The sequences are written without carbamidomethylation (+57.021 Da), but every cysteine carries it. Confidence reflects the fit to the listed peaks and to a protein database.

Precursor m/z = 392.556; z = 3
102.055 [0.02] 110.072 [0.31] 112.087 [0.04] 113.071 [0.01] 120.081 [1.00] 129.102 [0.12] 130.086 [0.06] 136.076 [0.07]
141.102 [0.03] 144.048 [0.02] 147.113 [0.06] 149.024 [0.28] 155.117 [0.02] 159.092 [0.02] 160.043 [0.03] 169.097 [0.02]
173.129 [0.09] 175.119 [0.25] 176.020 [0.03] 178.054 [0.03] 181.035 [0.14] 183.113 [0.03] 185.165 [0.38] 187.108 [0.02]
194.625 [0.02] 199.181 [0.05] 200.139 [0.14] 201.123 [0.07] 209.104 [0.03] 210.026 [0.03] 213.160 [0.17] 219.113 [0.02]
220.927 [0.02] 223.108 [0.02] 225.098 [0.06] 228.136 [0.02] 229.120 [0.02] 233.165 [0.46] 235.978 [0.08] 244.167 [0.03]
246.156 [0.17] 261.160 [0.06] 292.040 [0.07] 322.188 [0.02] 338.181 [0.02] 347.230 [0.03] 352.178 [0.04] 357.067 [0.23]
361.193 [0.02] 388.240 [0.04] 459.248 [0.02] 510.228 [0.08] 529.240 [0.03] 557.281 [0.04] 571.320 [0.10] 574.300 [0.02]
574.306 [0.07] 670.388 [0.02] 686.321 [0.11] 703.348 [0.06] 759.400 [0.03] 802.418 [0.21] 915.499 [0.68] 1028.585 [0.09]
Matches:
1. FILVEGEGRR [0.99]
Modifications: none
Calculated monoisotopic mass: 1174.6459 Da
Backbone bonds with an ion: 7 of 9
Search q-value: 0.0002
Residues whose order the peaks leave open: G6-E7, G8-R9
Peak assignments:
mz,ion
102.055,Imm-E
112.087,Imm-R-NH3
120.081,Imm-F
175.119,y1
185.165,internal LV-CO
194.625,y3++
201.123,internal VE-CO
213.160,internal LV
229.120,internal VE
233.165,a2
261.160,b2
352.178,y6++
388.240,y3
557.281,y5-NH3
574.306,y5
686.321,y6-NH3
703.348,y6
802.418,y7
915.499,y8
1028.585,y9

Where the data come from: The peptides result from digestion with trypsin. Acquired on Orbitrap Fusion. The software merged each recognised isotope cluster into one peak at charge 1.